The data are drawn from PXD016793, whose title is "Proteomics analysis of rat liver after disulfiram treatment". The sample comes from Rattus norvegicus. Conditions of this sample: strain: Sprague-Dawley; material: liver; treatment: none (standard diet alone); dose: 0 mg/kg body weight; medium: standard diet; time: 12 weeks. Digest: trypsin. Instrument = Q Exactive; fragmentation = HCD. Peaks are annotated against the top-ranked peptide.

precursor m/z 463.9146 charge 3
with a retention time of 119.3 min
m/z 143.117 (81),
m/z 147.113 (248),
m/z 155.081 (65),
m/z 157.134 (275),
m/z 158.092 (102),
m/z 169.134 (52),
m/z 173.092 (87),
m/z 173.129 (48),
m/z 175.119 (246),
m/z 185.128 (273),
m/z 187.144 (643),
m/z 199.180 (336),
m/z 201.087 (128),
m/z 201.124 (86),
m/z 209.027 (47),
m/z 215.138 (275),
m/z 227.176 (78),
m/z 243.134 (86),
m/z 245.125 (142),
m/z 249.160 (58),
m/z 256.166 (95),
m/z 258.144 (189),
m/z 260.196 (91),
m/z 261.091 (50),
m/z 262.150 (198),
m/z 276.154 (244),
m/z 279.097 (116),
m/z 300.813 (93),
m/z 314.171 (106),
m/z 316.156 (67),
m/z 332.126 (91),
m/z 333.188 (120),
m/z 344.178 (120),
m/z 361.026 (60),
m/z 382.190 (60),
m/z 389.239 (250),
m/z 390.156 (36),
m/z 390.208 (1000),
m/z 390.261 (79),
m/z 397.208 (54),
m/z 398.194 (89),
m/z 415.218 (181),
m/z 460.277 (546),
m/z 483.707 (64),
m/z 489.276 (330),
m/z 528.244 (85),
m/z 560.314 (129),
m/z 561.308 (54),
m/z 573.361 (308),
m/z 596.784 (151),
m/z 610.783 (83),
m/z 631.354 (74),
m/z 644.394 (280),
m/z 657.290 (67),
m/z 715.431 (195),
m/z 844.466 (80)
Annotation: [(147.113, "y_1 +K"), (276.154, "y_2 +E"), (389.239, "y_3 +L"), (460.277, "y_4 +A"), (573.361, "y_5 +L"), (644.394, "y_6 +A"), (715.431, "y_7 +A"), (844.466, "y_8 +E"), (215.138, "b_2 +TL"), (344.178, "b_3 +E"), (415.218, "b_4 +A"), (258.144, "y_2-18"), (397.208, "b_4-18"), (528.244, "b_5-18"), (657.290, "b_6-18"), (187.144, "a_2"), (157.134, "AL-28 internal"), (173.092, "EA-28 internal"), (185.128, "AL internal"), (201.087, "EA internal"), (243.134, "LE internal"), (256.166, "AAL internal"), (261.091, "ME internal"), (314.171, "LEA internal"), (332.126, "EAM internal")]
Possible sequences:
  TLEAMEAALALEK [99%]
Molecular formula: C60H104N14O21S
Calculated monoisotopic mass: 1388.7221 Da
Intensity explained: 54%
Cleavages seen: 11 of 12
Residues whose order the peaks leave open: T1-L2